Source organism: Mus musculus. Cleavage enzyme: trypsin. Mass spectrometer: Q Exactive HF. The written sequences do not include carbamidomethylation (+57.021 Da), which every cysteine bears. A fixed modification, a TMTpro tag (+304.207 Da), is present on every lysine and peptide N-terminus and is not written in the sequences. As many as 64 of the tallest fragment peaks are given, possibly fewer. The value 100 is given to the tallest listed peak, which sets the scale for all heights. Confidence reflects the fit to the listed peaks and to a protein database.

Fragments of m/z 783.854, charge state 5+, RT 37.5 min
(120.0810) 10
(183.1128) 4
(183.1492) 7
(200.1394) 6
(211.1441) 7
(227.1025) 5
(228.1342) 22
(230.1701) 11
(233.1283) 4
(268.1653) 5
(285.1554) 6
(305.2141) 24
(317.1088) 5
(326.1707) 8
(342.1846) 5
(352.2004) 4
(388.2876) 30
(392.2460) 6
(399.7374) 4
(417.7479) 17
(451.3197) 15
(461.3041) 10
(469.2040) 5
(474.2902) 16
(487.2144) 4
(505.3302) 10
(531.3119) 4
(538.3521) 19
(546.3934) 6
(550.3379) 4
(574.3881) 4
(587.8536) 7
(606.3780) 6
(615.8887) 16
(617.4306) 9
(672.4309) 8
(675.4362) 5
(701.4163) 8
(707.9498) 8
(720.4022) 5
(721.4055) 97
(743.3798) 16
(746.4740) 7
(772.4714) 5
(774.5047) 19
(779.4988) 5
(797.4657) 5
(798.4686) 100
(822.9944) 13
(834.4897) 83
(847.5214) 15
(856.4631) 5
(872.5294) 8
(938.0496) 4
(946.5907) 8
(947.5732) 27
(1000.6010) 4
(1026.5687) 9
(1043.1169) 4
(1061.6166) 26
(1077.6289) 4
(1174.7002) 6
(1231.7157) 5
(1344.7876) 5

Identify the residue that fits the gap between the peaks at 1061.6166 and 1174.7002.
The gap amounts to 113.0836; the matching residue is leucine or isoleucine (L/I) at residue mass 113.0841.

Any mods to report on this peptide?
None.

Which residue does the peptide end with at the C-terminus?
Lysine [K].

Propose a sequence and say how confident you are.
SITDIINIGIGGSDLGPLMVTEALKPYSK
P(correct): 99%

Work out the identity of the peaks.
183.1492 is PL-CO internal | 200.1394 is IN-CO internal | 211.1441 is PL internal | 228.1342 is IN internal | 268.1653 is LGP internal | 285.1554 is NIG internal | 305.2141 is intact tag | 317.1088 is GGSD internal | 342.1846 is PLM internal | 392.2460 is b1 | 399.7374 is y4(2+) | 451.3197 is y1 | 505.3302 is b2 | 538.3521 is y2 | 546.3934 is LK internal | 606.3780 is b3 | 615.8887 is y5(2+) | 617.4306 is ALK internal | 672.4309 is y6(2+) | 701.4163 is y3 | 707.9498 is y7(2+) | 721.4055 is b4 | 746.4740 is EALK internal | 772.4714 is y8(2+) | 798.4686 is y4 | 822.9944 is y9(2+) | 834.4897 is b5 | 872.5294 is y10(2+) | 938.0496 is y11(2+) | 947.5732 is b6 | 1043.1169 is y13(2+) | 1061.6166 is b7 | 1174.7002 is b8 | 1231.7157 is b9

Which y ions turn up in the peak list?
y1, y2, y3, y4, y5, y6, y7, y8, y9, y10, y11 and y13.

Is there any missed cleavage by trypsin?
Count: 0.